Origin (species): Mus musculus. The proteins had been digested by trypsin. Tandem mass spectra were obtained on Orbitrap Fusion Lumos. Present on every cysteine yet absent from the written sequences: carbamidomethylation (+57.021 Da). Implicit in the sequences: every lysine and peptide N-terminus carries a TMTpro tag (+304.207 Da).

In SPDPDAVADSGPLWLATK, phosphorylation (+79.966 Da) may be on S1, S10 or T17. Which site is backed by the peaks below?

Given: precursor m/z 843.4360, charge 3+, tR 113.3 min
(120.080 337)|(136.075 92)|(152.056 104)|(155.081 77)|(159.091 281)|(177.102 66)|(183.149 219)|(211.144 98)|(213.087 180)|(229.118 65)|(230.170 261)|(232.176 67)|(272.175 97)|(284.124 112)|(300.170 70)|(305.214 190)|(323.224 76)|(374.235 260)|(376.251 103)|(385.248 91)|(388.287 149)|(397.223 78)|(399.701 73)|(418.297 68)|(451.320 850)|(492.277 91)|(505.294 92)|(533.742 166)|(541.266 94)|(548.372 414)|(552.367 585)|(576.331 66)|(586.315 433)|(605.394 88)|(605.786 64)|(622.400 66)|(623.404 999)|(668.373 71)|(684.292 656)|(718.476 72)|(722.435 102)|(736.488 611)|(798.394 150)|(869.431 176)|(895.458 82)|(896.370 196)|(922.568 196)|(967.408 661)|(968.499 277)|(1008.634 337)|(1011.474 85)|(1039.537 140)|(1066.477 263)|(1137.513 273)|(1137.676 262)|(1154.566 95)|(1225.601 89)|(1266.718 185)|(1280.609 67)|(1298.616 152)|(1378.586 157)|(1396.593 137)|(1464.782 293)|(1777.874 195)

It is on S1, making the peptide S(+79.97)PDPDAVADSGPLWLATK. S1 accounts for b3 at 684.292, b6 at 967.408 and b8 at 1137.513, which S10 cannot do. Take y3 at 623.404, b3 at 684.292 and b6 at 967.408: this evidence fits S1 and not T17.

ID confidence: 0.99
Labelled peaks: y1 (451.320), y2 (552.367), y3 (623.404), y4 (736.488), y5 (922.568), b3 (684.292), b5 (896.370), b6 (967.408), b7 (1066.477), b8 (1137.513), b11 (1396.593), y3-H2O (605.394), y4-H2O (718.476), b3-H3PO4 (586.315), b5-H3PO4 (798.394), b6-H3PO4 (869.431), b7-H3PO4 (968.499), b8-H3PO4 (1039.537), b9-H3PO4 (1154.566), b11-H3PO4 (1298.616), b11-H2O (1378.586), a2 (541.266), int GP (155.081), int PL-CO (183.149), int PL (211.144), int PD (213.087), int LW-CO (272.175), int PDA (284.124), int LW (300.170), int PLW (397.223), immonium W (159.091), whole tag (305.214)